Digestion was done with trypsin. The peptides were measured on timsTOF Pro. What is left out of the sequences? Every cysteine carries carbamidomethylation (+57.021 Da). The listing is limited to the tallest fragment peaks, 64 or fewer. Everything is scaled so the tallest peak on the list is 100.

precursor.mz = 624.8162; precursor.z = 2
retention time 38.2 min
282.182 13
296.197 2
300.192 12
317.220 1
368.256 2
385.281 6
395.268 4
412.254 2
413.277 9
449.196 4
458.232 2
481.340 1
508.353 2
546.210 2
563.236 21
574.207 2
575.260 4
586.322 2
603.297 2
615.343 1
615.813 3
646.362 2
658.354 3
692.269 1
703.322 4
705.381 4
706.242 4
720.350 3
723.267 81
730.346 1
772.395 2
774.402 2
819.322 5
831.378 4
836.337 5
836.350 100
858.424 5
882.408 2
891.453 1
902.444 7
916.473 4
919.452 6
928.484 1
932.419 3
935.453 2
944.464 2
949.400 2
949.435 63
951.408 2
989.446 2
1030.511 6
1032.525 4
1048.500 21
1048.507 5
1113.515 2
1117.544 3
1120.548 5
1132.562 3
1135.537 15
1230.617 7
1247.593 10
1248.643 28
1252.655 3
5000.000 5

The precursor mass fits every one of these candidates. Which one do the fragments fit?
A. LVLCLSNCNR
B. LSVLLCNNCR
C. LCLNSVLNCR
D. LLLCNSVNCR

Choose B, LSVLLCNNCR. Matching b and y ions: 3 for A, 9 for B, 2 for C and 2 for D.

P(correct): 99%
Interpreted peaks: 449.196 y3; 563.236 y4; 723.267 y5; 836.350 y6; 949.435 y7; 1048.500 y8; 1135.537 y9; 300.192 b3; 413.277 b4; 546.210 y4-NH3; 706.242 y5-NH3; 819.322 y6-NH3; 282.182 b3-H2O; 395.268 b4-H2O; 508.353 b5-H2O; 385.281 a4; 615.813 precursor-H2O^2+